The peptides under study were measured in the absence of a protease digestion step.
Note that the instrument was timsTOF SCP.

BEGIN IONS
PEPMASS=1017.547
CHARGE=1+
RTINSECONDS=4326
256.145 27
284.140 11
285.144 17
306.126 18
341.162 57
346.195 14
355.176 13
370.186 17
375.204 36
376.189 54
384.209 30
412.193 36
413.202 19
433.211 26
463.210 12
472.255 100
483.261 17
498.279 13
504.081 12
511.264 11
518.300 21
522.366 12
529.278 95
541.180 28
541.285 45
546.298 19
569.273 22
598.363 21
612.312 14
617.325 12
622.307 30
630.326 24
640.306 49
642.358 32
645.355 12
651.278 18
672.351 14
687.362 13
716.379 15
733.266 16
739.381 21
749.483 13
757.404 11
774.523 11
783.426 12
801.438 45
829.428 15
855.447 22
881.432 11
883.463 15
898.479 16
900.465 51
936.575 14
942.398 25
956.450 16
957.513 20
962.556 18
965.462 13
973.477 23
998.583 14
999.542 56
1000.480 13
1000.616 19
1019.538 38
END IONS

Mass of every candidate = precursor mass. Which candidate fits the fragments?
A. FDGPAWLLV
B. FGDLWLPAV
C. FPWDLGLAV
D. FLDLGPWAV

FLDLGPWAV, listed as D. Matching the b and y ions to the spectrum gives 1 for A, 3 for B, 2 for C and 8 for D.

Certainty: 0.99
What each peak is:
341.162 → int(GPW)
355.176 → int(PWA)
375.204 → y3
376.189 → b3
412.193 → int(GPWA)
413.202 → int(GPWA) isotope
472.255 → y4
518.300 → a5
529.278 → y5
546.298 → b5
642.358 → y6
739.381 → y7-H2O
801.438 → a7
829.428 → b7
900.465 → b8
999.542 → precursor-H2O